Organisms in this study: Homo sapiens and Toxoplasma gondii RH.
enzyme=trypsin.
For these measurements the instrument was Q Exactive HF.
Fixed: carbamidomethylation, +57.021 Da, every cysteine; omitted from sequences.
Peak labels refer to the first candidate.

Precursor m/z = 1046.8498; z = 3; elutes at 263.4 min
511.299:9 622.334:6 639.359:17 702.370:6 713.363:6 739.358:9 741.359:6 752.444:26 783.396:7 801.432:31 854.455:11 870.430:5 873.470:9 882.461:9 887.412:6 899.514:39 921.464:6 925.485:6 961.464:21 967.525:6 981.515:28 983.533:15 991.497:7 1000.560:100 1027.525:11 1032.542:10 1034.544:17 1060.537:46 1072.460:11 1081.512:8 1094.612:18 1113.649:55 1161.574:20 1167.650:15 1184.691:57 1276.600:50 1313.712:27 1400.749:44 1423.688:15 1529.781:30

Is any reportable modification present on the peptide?
No modifications to list.

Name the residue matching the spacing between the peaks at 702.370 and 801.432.
The gap amounts to 99.062; the matching residue is valine (V) at residue mass 99.068.

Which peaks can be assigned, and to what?
1000.56: y8
1184.69: y10
1113.65: y9
1276.60: b12
1060.54: b10
1400.75: y12
899.51: y7
801.43: b8
1529.78: y13
1313.71: y11
752.44: y6
961.46: b9
1161.57: b11
639.36: y5
1167.65: y10-NH3
983.53: y8-NH3
1423.69: b13
1032.54: a10
511.30: y4
702.37: b7
622.33: y5-NH3

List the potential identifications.
KVVGASCVCVTDFGEESEALTFLQNHIK
Confidence: 0.99
Alternative assignments: nothing close

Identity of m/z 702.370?
Peak m/z 702.370 -> b7: the first 7 residues (KVVGASC), charge 1+.

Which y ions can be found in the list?
y4, y5, y6, y7, y8, y9, y10, y11, y12 and y13.

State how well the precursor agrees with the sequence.
Calculated m/z 1046.8460 implies an error of +3.6 ppm.